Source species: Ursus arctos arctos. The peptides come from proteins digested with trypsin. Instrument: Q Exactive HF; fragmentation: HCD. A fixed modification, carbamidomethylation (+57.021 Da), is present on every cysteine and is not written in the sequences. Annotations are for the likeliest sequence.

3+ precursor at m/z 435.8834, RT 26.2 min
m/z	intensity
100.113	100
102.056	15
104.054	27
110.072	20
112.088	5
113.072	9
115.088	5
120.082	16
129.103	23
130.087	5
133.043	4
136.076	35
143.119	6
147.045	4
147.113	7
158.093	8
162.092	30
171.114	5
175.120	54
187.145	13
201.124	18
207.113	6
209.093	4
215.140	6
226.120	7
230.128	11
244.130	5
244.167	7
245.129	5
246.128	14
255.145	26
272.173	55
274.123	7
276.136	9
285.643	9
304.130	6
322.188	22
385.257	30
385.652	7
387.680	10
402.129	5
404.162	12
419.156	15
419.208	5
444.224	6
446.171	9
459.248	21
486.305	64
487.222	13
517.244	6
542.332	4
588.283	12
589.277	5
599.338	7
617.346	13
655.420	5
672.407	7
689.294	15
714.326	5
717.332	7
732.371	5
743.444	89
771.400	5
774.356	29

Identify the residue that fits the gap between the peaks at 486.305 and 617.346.
Observed difference: 131.041. Matching residue: methionine (M). Residue mass: 131.040.

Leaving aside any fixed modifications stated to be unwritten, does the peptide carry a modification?
No, none to report.

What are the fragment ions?
mz,ion
104.054,M immonium
112.088,R-NH3 immonium
133.043,C(cam) immonium
158.093,y1-NH3
175.120,y1
226.120,b2-H2O
244.130,b2
255.145,y2-NH3
272.173,y2
385.257,y3
404.162,b3
446.171,internal CLGD
486.305,y4
517.244,b4
599.338,y5-H2O
617.346,y5
689.294,b6
732.371,y6

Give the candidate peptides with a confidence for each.
DKCLGDMTLPR
Chance of being right: 98%

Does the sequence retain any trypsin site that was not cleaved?
1 found, after K2.

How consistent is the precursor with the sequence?
With a calculated m/z of 435.8812, the error comes to +5.1 ppm.

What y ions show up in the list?
y1, y2, y3, y4, y5 and y6.